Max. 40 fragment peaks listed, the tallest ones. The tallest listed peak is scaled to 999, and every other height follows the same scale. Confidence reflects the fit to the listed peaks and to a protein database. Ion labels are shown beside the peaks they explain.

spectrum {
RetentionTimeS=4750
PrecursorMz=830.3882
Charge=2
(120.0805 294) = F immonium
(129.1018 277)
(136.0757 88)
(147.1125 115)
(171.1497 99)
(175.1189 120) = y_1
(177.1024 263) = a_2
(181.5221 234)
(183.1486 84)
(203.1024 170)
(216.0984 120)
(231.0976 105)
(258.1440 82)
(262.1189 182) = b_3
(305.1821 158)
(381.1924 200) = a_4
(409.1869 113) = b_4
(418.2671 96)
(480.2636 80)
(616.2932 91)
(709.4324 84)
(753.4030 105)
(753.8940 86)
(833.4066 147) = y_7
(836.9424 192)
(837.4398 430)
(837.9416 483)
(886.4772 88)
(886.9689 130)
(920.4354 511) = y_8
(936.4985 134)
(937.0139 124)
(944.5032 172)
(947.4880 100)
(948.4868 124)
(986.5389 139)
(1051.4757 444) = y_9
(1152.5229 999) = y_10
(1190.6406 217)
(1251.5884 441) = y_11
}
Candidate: GFGFVTMSTAEEVER 99%
Calculated monoisotopic mass: 1658.7610 Da | Intensity explained: 46% | Bonds covered: 7 of 14 | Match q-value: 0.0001 | Protein: RNA-binding protein cp31b (KIW84_041942, A0A9D4XD05) | Species: Pisum sativum | Neutral mass: 1658.762 Da

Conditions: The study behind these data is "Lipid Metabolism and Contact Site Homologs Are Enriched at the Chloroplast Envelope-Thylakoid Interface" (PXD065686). The analysed material came from Lathyrus oleraceus. Experimental condition: material: chloroplast membrane fraction; extract: sucrose gradient membrane fraction, in-gel tryptic digest. Peptides were generated by digestion with trypsin. Instrument for these spectra: Orbitrap Eclipse.